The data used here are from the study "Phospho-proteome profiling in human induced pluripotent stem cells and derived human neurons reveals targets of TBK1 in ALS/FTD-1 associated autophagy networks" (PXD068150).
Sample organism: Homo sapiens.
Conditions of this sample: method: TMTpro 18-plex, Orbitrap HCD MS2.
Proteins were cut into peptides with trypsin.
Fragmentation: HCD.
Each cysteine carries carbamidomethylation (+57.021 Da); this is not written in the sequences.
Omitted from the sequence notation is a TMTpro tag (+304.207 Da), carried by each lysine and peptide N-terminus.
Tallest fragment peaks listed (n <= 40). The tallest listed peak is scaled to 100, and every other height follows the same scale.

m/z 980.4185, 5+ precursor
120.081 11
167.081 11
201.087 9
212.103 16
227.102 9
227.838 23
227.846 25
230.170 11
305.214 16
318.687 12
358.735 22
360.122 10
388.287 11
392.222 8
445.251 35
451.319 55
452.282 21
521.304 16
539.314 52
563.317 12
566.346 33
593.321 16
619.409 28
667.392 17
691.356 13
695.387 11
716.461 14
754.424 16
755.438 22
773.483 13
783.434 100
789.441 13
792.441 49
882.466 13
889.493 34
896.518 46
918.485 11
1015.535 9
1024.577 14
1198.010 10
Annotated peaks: b4 (783.434), y1 (451.319), b2 (539.314), y4 (792.441), b5 (896.518), y5++ (445.251), y5 (889.493), y2 (566.346), a4 (755.438), b1 (452.282), b2-H2O (521.304), whole tag (305.214), b6 (1024.577), y3 (695.387), Imm-F (120.081), y19-H3PO4++ (1198.010), y7-H3PO4 (1015.535), internal AE (201.087), internal PE (227.102)
Candidate: FSPFLQTAEDNT[+79.9663]QDEVAGAPADHHGPS[+79.9663]DEEQGS[+79.9663]PPEDK
Confidence: 60%
Could also be: FSPFLQT[+79.9663]AEDNTQDEVAGAPADHHGPS[+79.9663]DEEQGS[+79.9663]PPEDK, probability 10%